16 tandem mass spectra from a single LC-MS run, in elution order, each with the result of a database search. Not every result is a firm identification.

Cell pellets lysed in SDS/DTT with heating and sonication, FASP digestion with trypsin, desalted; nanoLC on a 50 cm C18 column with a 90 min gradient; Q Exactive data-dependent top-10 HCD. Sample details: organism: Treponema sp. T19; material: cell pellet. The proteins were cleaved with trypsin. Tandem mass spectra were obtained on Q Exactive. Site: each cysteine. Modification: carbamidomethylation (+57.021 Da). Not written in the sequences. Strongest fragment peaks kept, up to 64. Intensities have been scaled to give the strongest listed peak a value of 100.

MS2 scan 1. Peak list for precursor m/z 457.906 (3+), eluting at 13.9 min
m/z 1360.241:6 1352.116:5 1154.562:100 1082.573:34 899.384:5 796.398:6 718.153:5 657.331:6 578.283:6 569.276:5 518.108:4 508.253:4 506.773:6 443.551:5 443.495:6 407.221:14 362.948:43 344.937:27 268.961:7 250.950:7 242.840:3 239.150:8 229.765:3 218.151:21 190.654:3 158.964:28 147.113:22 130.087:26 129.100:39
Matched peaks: 147.11 is y1 +K, 218.15 is y2 +A, 508.25 is y9++, 657.33 is b6, 407.22 is b7++ +R, 1154.56 is b10 +PED, 130.09 is y1-NH3, 239.15 is b2-NH3, 796.40 is b7-NH3, 569.28 is b10-NH3++
Possible identities:
1. VRTNADRPEDAK [fairly high, 90%]
PTMs: none
Monoisotopic mass: 1370.6902 Da

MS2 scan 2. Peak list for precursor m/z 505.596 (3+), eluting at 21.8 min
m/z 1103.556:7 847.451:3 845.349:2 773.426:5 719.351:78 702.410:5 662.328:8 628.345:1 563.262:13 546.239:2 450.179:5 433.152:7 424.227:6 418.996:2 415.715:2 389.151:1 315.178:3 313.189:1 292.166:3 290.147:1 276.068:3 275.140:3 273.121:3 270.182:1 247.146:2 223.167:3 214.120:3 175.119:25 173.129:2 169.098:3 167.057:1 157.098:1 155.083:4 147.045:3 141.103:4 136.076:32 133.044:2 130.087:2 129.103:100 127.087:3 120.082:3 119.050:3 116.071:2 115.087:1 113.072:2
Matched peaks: none
Possible identities: not identified
Some peaks fit a peptide that may have been co-isolated: YKGVICDR/2 at m/z 505.76, with 175.12 is y1, 290.15 is y2, 292.17 is b2, 450.18 is y3, 563.26 is y4, 662.33 is y5, 719.35 is y6, 847.45 is y7

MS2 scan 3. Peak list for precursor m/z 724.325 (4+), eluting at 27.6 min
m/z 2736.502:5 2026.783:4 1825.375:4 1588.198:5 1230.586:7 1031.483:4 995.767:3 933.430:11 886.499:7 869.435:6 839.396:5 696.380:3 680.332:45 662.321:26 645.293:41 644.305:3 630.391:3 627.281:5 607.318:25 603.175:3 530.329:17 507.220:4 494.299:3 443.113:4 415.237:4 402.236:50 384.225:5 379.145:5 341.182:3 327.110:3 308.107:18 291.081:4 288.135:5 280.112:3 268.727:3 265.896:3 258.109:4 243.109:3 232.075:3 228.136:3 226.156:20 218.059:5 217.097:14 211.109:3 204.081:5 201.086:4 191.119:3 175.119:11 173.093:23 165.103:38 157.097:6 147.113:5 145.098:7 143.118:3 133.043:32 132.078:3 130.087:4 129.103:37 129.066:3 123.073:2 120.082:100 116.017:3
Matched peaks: 147.11 is y1 +K, 402.24 is y4 +PGT, 530.33 is y5 +K, 415.24 is y8++ +AEV, 886.50 is y9 +G, 839.40 is y24+++, 308.11 is b2 +FC, 379.15 is b3 +A, 129.10 is y1-H2O, 130.09 is y1-NH3, 384.23 is y4-H2O, 280.11 is a2, 243.11 is AGN internal, 258.11 is GAE internal, 120.08 is imm(F), 133.04 is imm(C(cam))
Possible identities:
1. FCAECGTPKPAGNNCPSCGAEVKPGTK [fairly high, 90%]
PTMs: only the fixed ones
Monoisotopic mass: 2893.2616 Da

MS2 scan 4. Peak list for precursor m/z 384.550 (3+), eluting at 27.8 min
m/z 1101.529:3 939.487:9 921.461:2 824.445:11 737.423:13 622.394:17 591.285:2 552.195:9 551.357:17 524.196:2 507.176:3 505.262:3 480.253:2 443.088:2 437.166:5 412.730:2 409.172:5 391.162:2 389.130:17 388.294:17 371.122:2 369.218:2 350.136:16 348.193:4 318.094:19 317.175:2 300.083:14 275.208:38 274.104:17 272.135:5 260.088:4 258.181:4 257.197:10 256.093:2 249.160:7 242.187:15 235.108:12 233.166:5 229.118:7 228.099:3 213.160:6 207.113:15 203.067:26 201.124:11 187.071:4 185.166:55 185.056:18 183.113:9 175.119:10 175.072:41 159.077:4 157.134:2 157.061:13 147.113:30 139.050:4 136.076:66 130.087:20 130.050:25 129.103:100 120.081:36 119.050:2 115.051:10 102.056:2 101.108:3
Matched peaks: 147.11 is y1 +K, 275.21 is y2 +K, 388.29 is y3 +L, 551.36 is y4 +Y, 129.10 is y1-H2O, 130.09 is y1-NH3, 257.20 is y2-H2O, 258.18 is y2-NH3, 101.11 is a1, 102.06 is imm(E), 136.08 is imm(Y)
Possible identities:
1. KDIDEYLKK [medium, 75%]

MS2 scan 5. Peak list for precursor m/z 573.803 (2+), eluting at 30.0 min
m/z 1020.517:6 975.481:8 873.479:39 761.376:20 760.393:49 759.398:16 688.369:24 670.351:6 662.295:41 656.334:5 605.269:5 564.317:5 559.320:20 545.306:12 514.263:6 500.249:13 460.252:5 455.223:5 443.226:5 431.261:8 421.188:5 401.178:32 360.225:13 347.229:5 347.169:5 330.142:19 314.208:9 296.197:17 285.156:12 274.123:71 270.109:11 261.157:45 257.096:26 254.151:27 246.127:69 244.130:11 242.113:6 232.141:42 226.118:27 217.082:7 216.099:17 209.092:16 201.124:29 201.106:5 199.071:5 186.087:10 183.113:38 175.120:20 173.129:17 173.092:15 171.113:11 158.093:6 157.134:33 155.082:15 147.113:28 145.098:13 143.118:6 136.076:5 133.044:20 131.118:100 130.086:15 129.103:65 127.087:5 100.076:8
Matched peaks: 147.11 is y1 +K, 261.16 is y2 +N, 360.23 is y3 +V, 431.26 is y4 +A, 545.31 is y5 +N, 760.39 is y7 +SQ, 873.48 is y8 +I, 274.12 is b2 +LC, 129.10 is y1-H2O, 130.09 is y1-NH3, 244.13 is y2-NH3, 656.33 is y6-NH3, 246.13 is a2, 285.16 is NAV internal, 330.14 is SQN internal, 401.18 is SQNA internal, 443.23 is ISQN internal, 133.04 is imm(C(cam))
Possible identities:
1. LCISQNAVNK [high, 99%]
PTMs: only the fixed ones
Monoisotopic mass: 1145.5863 Da

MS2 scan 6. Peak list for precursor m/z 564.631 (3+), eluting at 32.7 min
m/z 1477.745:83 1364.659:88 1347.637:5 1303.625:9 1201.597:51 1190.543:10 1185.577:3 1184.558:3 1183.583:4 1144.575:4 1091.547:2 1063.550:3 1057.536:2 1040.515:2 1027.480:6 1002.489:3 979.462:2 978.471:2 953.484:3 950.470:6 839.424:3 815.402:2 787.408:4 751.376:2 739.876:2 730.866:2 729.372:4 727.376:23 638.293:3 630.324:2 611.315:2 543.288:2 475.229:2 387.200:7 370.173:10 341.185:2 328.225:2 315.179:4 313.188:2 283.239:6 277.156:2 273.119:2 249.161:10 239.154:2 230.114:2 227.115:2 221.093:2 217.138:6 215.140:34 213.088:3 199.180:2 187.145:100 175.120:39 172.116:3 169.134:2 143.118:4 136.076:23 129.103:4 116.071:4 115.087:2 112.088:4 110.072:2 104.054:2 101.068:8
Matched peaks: none
Possible identities: no peptide assigned

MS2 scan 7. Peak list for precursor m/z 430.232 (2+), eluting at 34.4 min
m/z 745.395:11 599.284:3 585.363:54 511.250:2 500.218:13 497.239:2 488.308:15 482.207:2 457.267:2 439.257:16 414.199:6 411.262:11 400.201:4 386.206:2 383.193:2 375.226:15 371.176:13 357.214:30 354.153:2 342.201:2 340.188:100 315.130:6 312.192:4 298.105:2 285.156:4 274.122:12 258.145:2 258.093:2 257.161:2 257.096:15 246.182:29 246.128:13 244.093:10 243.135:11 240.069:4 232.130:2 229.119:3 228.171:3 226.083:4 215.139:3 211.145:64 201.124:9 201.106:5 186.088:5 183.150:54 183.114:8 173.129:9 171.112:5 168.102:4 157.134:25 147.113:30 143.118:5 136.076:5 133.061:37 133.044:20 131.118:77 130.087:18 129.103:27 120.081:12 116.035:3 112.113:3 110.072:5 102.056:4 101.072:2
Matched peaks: 147.11 is y1 +K, 246.18 is y2 +V, 375.23 is y3 +E, 488.31 is y4 +L, 244.09 is b2 +DQ, 129.10 is y1-H2O, 130.09 is y1-NH3, 228.17 is y2-H2O, 357.21 is y3-H2O, 226.08 is b2-H2O, 101.07 is imm(Q), 102.06 is imm(E)
Possible identities:
1. DQQLEVK [fairly high, 85%]
PTMs: none
Monoisotopic mass: 858.4447 Da

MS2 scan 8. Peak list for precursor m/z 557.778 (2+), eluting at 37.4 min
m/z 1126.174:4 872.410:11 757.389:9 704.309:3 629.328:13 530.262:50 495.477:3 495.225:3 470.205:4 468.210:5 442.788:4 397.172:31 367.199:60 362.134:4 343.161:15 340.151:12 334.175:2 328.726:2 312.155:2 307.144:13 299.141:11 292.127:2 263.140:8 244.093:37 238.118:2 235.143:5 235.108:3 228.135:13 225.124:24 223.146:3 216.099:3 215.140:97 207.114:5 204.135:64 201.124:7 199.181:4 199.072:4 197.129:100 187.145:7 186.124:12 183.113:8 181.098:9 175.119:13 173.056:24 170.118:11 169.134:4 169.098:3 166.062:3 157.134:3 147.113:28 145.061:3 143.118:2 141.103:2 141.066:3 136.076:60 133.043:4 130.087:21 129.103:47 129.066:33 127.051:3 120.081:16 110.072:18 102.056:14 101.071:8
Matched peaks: 147.11 is y1 +K, 204.14 is y2 +G, 367.20 is y3 +Y, 530.26 is y4 +Y, 629.33 is y5 +V, 757.39 is y7 +GA, 872.41 is y8 +D, 129.10 is y1-H2O, 130.09 is y1-NH3, 186.12 is y2-H2O, 225.12 is b2-H2O, 340.15 is b3-H2O, 397.17 is b4-H2O, 468.21 is b5-H2O, 102.06 is a1, 215.14 is a2, 101.07 is GA-CO internal, 129.07 is GA internal, 145.06 is DG-CO internal, 173.06 is DG internal, 228.14 is GAV internal, 235.14 is VY-CO internal, 244.09 is DGA internal, 263.14 is VY internal, 334.18 is AVY internal, 343.16 is DGAV internal, 136.08 is imm(Y)
Possible identities:
1. EIDGAVYYGK [high, 99%]
PTMs: none
Monoisotopic mass: 1113.5342 Da

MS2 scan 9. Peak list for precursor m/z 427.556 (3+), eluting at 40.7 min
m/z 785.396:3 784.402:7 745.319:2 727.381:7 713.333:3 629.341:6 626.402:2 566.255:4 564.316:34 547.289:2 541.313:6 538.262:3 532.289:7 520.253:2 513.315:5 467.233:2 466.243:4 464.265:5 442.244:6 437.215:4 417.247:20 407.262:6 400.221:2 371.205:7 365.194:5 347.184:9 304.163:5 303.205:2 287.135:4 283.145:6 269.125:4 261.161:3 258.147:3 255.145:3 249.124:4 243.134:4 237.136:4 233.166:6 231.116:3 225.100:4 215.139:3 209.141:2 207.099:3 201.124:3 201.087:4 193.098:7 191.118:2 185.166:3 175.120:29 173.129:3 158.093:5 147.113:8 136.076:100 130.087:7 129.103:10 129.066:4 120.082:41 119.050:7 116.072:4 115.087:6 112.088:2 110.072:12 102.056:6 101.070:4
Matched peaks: none
Possible identities: unidentified

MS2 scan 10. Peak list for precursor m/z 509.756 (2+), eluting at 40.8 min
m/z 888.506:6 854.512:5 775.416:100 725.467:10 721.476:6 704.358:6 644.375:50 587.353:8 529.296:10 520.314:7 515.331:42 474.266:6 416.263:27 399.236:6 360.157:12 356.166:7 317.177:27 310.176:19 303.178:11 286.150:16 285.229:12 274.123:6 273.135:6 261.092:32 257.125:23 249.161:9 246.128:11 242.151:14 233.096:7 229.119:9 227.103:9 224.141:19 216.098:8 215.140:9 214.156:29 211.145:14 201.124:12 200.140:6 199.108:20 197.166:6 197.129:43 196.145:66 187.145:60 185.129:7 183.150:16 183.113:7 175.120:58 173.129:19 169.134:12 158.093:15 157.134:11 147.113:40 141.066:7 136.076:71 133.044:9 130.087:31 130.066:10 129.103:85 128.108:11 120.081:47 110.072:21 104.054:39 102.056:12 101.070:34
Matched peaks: none
Possible identities: no peptide assigned

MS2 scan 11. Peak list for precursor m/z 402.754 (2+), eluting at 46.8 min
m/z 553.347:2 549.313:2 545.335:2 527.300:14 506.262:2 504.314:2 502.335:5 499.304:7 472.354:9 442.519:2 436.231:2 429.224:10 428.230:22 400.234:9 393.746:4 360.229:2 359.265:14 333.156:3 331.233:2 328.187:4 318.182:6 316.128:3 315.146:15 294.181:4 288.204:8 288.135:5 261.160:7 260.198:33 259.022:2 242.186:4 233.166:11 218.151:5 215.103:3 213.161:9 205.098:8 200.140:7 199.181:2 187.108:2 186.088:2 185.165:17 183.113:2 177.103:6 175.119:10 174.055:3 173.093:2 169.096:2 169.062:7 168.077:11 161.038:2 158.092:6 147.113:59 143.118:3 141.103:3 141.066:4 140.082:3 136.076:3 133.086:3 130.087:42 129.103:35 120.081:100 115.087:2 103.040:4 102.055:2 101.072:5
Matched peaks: none
Possible identities: unknown

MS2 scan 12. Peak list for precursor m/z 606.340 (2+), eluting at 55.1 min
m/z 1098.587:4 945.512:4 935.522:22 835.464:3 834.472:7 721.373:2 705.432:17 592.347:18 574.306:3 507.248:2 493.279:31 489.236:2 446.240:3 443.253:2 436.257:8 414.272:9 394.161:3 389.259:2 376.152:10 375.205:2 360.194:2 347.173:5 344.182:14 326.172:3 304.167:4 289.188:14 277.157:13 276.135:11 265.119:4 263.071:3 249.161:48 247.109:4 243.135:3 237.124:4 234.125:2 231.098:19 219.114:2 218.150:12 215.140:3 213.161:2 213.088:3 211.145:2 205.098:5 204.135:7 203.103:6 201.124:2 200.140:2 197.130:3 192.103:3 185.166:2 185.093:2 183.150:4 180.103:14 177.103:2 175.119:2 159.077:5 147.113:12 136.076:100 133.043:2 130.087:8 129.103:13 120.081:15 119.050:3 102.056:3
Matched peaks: none
Possible identities: unknown

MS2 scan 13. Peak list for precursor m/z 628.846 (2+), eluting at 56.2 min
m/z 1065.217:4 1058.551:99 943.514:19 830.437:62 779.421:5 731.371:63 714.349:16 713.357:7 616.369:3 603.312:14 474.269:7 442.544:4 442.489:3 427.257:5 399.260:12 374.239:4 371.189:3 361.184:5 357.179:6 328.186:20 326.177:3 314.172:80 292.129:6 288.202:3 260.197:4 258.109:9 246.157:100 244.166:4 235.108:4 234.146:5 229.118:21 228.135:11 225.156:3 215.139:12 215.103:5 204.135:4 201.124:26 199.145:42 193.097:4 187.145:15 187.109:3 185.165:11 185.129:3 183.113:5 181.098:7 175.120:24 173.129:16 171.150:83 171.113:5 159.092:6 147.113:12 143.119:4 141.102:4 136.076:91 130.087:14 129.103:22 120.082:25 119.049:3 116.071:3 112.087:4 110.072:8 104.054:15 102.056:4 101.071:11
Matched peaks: none
Possible identities: not identified

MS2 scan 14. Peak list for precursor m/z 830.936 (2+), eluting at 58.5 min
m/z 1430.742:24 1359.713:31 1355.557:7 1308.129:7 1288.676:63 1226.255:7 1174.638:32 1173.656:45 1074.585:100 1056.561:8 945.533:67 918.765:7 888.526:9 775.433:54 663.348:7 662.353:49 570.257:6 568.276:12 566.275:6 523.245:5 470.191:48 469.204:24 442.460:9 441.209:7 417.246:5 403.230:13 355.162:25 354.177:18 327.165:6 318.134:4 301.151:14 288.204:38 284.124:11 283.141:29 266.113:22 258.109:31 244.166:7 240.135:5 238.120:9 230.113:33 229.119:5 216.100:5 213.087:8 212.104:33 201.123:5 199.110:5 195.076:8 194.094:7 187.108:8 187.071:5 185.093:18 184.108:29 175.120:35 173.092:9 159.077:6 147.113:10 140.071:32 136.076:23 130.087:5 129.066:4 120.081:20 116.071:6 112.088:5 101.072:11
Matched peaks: none
Possible identities: no peptide assigned
Some peaks fit a peptide that may have been co-isolated: QTAADVEGILGSTELR/2 at m/z 830.43, with 175.12 is y1, 230.11 is b2, 288.20 is y2, 301.15 is b3, 417.25 is y3, 775.43 is y7, 945.53 is y9, 1074.59 is y10, 1288.68 is y12, 1359.71 is y13, 1430.74 is y14

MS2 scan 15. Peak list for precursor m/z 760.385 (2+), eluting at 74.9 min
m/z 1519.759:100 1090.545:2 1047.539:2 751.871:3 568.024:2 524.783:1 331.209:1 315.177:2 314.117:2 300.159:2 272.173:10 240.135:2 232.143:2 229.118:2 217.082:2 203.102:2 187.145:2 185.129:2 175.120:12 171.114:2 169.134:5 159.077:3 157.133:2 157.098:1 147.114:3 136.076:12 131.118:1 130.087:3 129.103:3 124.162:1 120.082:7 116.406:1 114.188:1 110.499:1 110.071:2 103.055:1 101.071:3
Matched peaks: none
Possible identities: no confident match

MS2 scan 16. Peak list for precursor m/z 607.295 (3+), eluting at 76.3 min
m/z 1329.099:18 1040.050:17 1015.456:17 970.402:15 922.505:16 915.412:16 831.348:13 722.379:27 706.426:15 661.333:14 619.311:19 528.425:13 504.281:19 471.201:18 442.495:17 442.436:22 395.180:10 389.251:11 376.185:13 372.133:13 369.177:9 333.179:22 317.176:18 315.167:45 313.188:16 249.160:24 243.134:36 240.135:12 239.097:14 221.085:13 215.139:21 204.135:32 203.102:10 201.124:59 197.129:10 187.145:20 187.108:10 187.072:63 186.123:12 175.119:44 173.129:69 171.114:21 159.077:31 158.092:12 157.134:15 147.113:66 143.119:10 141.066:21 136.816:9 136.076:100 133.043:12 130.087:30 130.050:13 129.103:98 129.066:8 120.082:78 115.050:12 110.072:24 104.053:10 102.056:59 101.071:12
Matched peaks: none
Possible identities: no peptide assigned